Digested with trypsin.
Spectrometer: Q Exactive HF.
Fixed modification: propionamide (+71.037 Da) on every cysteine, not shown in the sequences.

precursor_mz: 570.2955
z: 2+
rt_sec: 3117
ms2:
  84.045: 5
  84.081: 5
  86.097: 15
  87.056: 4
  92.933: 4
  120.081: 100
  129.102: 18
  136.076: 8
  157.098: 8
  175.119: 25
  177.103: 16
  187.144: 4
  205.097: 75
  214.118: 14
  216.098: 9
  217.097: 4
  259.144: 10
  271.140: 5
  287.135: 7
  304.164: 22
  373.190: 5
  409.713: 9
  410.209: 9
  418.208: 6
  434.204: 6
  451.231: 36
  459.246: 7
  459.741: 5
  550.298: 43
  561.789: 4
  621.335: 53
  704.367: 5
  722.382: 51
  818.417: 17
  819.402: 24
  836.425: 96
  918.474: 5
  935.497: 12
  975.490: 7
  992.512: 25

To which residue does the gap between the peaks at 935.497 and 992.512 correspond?
A gap of 57.015 fits glycine (G), residue mass 57.021.

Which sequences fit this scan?
FGVNTAVFER
Match confidence: 0.99

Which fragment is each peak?
84.045 (imm E-H2O), 87.056 (imm N), 120.081 (imm F), 129.102 (int GV-CO), 157.098 (int GV), 175.119 (y1+), 177.103 (a2+), 205.097 (b2+), 214.118 (int VN), 216.098 (int NT), 271.140 (int GVN), 287.135 (y2-NH3+), 304.164 (b3+), 409.713 (y7-H2O++), 410.209 (y7-NH3++), 418.208 (b4+), 434.204 (y3-NH3+), 451.231 (y3+), 459.246 (y8-H2O++), 459.741 (y8-NH3++), 550.298 (y4+), 561.789 (parent-NH3++), 621.335 (y5+), 704.367 (y6-H2O+), 722.382 (y6+), 818.417 (b8-H2O+), 819.402 (b8-NH3+), 836.425 (b8+), 918.474 (y8-NH3+), 935.497 (y8+), 975.490 (y9-NH3+), 992.512 (y9+)

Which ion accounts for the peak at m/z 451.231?
mz=451.231; ion=y3+; description=the last 3 residues (FER), charge 1+

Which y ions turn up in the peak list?
y1, y3, y4, y5, y6, y8 and y9.

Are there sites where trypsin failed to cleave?
Missed sites: 0.

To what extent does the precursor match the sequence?
Computed m/z 570.2958, giving -0.6 ppm error.